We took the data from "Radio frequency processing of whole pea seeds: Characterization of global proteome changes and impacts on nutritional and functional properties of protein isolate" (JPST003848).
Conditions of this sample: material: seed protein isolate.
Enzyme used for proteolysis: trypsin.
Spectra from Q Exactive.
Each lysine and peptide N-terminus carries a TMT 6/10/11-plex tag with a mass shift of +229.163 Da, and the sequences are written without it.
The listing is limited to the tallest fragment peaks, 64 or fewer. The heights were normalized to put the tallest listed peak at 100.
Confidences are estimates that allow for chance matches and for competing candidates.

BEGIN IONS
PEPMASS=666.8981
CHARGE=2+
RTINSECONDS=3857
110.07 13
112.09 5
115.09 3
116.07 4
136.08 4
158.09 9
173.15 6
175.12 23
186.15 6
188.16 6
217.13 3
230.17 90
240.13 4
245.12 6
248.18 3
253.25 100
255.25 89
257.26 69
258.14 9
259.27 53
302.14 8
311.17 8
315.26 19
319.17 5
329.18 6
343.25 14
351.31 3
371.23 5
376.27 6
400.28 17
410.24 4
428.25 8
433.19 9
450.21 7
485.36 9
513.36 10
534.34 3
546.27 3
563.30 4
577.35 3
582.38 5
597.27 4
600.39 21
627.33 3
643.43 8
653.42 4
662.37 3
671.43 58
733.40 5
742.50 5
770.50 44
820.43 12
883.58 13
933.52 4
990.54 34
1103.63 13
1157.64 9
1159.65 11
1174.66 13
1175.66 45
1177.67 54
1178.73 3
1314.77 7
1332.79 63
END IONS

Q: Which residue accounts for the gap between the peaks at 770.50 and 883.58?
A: The spacing of 113.08 matches leucine or isoleucine (L/I), whose residue mass is 113.08.

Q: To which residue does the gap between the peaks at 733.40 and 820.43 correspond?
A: Spacing 87.03 -> serine (S), residue mass 87.03.

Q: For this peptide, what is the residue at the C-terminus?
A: R, arginine.

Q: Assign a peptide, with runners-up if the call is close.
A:
1. LGLSAVIMGSR [0.99]

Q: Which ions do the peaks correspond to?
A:
mz,ion
112.09,imm R-NH3
158.09,y1-NH3
175.12,y1
230.17,whole tag
240.13,int. GLS-H2O
245.12,y2-NH3
258.14,int. GLS
302.14,y3-NH3
315.26,a1
319.17,y3
329.18,int. GLSA
343.25,b1
371.23,int. LSAV
400.28,b2
433.19,y4-NH3
450.21,y4
485.36,a3
513.36,b3
546.27,y5-NH3
563.30,y5
582.38,b4-H2O
600.39,b4
643.43,a5
653.42,b5-H2O
662.37,y6
671.43,b5
733.40,y7
742.50,a6
770.50,b6
820.43,y8
883.58,b7
933.52,y9
990.54,y10
1332.79,precursor

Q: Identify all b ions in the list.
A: b1, b2, b3, b4, b5, b6 and b7.